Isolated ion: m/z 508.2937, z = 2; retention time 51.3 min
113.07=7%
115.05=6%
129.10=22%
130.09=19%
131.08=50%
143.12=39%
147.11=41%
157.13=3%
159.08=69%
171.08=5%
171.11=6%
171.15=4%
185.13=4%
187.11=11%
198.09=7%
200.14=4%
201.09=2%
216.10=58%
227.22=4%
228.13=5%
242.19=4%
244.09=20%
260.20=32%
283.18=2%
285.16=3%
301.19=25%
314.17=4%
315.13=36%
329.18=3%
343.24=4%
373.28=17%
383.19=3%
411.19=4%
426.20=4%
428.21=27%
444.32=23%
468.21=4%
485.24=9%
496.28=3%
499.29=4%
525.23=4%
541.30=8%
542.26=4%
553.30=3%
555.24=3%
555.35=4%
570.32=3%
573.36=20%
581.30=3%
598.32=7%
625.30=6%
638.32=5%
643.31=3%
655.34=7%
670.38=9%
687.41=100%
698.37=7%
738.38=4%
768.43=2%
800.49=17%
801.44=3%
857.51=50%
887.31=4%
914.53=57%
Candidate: TGGINEALLK (almost certain, 99%)
PTMs: none
Chemical formula: C44H78N12O15
Explained intensity: 87%
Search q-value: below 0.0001
Measured neutral mass: 1014.573 Da
Order taken from the database: none
Ion assignments:
113.07=7% <unassigned>
115.05=6% <internal GG>
129.10=22% <y1-H2O>
130.09=19% <y1-NH3>
131.08=50% <a2>
143.12=39% <internal GI-CO>
147.11=41% <y1>
157.13=3% <internal AL-CO>
159.08=69% <b2>
171.08=5% <unassigned>
171.11=6% <internal GI>
171.15=4% <unassigned>
185.13=4% <internal AL>
187.11=11% <unassigned>
198.09=7% <b3-H2O>
200.14=4% <internal IN-CO>
201.09=2% <internal EA>
216.10=58% <b3>
227.22=4% <unassigned>
228.13=5% <internal IN>
242.19=4% <y2-H2O>
244.09=20% <internal NE>
260.20=32% <y2>
283.18=2% <unassigned>
285.16=3% <internal GIN>
301.19=25% <a4>
314.17=4% <internal EAL>
315.13=36% <internal NEA>
329.18=3% <b4>
343.24=4% <unassigned>
373.28=17% <y3>
383.19=3% <unassigned>
411.19=4% <unassigned>
426.20=4% <b5-NH3>
428.21=27% <internal INEA>
444.32=23% <y4>
468.21=4% <unassigned>
485.24=9% <unassigned>
496.28=3% <unassigned>
499.29=4% <parent-H2O²⁺>
525.23=4% <unassigned>
541.30=8% <unassigned>
542.26=4% <unassigned>
553.30=3% <unassigned>
555.24=3% <b6-NH3>
555.35=4% <y5-H2O>
570.32=3% <unassigned>
573.36=20% <y5>
581.30=3% <unassigned>
598.32=7% <unassigned>
625.30=6% <b7-H2O>
638.32=5% <unassigned>
643.31=3% <b7>
655.34=7% <unassigned>
670.38=9% <y6-NH3>
687.41=100% <y6>
698.37=7% <unassigned>
738.38=4% <b8-H2O>
768.43=2% <unassigned>
800.49=17% <y7>
801.44=3% <unassigned>
857.51=50% <y8>
887.31=4% <unassigned>
914.53=57% <y9>

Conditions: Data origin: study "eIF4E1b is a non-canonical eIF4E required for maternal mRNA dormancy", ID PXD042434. Organism: Danio rerio. Digestion of the proteins employed trypsin. Which fragmentation method? HCD.